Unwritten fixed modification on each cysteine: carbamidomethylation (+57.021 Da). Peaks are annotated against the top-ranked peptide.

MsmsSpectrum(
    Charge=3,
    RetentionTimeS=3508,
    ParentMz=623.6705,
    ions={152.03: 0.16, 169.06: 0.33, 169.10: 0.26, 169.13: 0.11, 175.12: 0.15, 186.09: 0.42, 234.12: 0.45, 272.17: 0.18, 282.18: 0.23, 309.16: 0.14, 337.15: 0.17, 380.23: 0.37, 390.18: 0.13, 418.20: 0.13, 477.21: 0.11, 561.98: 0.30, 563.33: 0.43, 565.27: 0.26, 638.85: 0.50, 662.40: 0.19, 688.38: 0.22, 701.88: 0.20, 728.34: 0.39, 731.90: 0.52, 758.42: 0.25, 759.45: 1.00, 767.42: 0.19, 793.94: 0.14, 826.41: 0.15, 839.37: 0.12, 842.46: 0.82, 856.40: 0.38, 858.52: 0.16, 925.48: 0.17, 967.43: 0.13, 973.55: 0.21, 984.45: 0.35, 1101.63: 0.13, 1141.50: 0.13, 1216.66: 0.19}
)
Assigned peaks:
- 759.45: y6
- 842.46: y14++
- 563.33: y4
- 186.09: b2
- 380.23: y6++
- 169.06: b2-NH3
- 561.98: y14+++
- 169.10: PA internal
- 758.42: y12++
- 282.18: PAL internal
- 973.55: y8
- 701.88: y11++
- 662.40: y5
- 1216.66: y10
- 272.17: y2
- 337.15: b4-NH3
- 858.52: y7
- 175.12: y1
- 793.94: y13++
- 1101.63: y9
Peptide candidates: {"GQPALWDKDVPVYKPR": "99%"}
Molecular formula: C87H133N23O23; Calculated monoisotopic mass: 1867.9945 Da; Precursor error: -2.6 ppm; Matched intensity: 56%; Cleavages seen: 13 of 15; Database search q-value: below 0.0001; Taxon: Homo sapiens; Neutral mass: 1867.990 Da
Likely also present: NFQQYFQDR (2+, m/z 623.28): b3 390.18, y3 418.20, y4 565.27, y5 728.34, y6 856.40, y7 984.45

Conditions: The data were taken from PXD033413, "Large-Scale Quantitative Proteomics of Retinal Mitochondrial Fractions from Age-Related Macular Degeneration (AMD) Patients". Sampled organism(s): Homo sapiens. Digestion protease: trypsin. Mass spectrometer used: Orbitrap Fusion Lumos.